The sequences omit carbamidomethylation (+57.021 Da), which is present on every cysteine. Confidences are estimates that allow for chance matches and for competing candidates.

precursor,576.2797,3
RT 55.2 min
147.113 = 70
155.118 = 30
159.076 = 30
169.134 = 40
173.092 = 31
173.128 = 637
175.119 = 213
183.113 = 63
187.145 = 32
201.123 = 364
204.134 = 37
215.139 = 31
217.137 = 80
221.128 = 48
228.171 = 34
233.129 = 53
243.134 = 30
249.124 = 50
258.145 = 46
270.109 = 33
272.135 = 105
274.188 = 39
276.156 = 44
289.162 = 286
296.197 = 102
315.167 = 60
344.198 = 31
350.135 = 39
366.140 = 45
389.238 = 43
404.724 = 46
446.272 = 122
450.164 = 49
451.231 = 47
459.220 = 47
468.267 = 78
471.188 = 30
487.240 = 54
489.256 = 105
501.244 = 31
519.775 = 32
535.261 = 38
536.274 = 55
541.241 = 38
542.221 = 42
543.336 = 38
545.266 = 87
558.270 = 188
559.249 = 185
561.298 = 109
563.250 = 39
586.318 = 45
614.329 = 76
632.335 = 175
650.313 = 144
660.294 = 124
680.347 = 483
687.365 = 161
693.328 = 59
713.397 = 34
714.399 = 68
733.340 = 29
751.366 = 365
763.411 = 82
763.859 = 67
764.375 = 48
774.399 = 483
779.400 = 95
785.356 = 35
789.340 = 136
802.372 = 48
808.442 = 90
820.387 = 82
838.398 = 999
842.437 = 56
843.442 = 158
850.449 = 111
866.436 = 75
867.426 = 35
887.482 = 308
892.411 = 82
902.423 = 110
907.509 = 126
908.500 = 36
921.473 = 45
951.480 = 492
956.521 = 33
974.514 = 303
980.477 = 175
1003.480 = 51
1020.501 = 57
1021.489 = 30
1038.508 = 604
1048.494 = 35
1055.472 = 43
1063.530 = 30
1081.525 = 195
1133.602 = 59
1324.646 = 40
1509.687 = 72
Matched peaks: 175.12 -> y1+; 446.27 -> y4+; 561.30 -> y5+; 632.34 -> y6+; 779.40 -> y7+; 866.44 -> y8+; 980.48 -> y9+; 1081.53 -> y10+; 1324.65 -> y12+; 763.86 -> y14++; 201.12 -> b2+; 614.33 -> y6-H2O+; 1509.69 -> y14-NH3+; 183.11 -> b2-H2O+; 173.13 -> a2+; 459.22 -> int(DKTN)
Likeliest peptide: SLSDDKTNSFADSAIR (prob. 99%)
PTMs: none | Formula: C71H115N21O29 | Monoisotopic mass: 1725.8170 Da | Share of listed intensity explained: 22% | Backbone bonds with an ion: 10 of 15 | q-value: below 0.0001 | Order not fixed by the main ion series: S1-L2, S3-D4, D5-K6, S13-I15
Looks chimeric with: LSLSTNM[Oxidation]IEK, 2+, precursor 576.30. Ions: 147.11 -> y1+; 276.16 -> y2+; 389.24 -> y3+; 536.27 -> y4+; 650.31 -> y5+; 751.37 -> y6+; 838.40 -> y7+; 951.48 -> y8+; 1038.51 -> y9+

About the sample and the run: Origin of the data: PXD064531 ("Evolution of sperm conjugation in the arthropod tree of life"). The sample: organism: Cuerna striata; material: spermatostyles (pooled from several males); extract: SDS-PAGE gel slice, in-gel tryptic digest; fraction: gel slice 4. Enzyme used for proteolysis: trypsin. Instrument for these spectra: Orbitrap Fusion Lumos.